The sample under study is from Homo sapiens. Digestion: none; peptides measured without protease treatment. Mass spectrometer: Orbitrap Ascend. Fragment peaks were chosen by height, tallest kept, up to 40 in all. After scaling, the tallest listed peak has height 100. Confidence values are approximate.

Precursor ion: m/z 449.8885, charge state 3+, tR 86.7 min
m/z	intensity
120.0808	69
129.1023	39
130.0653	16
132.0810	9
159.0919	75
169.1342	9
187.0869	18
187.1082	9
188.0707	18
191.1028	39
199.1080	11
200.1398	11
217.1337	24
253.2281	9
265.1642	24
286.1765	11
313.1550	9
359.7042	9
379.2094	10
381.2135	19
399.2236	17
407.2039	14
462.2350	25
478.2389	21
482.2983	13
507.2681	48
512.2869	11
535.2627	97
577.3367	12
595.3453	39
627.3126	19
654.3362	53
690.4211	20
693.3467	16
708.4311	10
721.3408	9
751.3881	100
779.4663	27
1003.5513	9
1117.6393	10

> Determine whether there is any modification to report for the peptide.
No, none.

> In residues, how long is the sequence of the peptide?
Residue count: 11.

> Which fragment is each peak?
* 535.2627 = b5
* 159.0919 = Imm-W
* 120.0808 = Imm-F
* 507.2681 = a5
* 462.2350 = int. DAKF
* 478.2389 = b4
* 627.3126 = y5
* 693.3467 = a6
* 407.2039 = b3
* 512.2869 = y4
* 379.2094 = a3
* 721.3408 = b6
* 313.1550 = y2

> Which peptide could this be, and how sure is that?
RYSAGWDAKFF (firm)